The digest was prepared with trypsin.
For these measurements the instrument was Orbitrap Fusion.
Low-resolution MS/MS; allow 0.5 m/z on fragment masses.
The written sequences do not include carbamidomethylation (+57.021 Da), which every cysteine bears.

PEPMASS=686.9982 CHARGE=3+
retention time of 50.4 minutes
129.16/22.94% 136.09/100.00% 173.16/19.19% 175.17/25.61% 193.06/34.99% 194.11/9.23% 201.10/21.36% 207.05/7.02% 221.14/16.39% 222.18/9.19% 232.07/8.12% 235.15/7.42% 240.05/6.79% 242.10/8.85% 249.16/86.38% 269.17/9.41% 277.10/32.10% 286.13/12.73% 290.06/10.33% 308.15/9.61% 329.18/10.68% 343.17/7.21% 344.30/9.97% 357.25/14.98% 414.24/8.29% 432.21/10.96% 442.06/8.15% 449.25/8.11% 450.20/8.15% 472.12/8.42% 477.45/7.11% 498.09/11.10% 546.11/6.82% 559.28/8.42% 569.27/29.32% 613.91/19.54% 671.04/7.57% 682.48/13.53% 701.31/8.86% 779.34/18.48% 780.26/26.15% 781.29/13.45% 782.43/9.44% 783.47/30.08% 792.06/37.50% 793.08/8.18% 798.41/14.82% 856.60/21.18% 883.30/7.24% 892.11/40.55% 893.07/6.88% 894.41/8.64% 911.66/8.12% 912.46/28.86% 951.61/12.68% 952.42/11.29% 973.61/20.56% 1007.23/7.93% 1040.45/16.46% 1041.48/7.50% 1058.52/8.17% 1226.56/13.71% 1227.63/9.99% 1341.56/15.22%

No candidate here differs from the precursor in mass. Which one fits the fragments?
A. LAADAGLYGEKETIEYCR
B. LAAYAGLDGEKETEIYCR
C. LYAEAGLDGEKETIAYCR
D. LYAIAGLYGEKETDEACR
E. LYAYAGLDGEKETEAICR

Answer: C (LYAEAGLDGEKETIAYCR).

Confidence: firm, 99%
Ions assigned:
imm. Y: 136.09
y1: 175.17
a2: 249.16
b2: 277.10
a4: 449.25
b4: 477.45
y3: 498.09
y4: 569.27
y10^2: 613.91
y5: 682.48
y6: 783.47
y14^2: 792.06
y15^2: 856.60
y16^2: 892.11
y7-18: 894.41
y7: 912.46
y17^2: 973.61
y8: 1040.45
y8+i: 1041.48
y10: 1226.56
y10+i: 1227.63
y11: 1341.56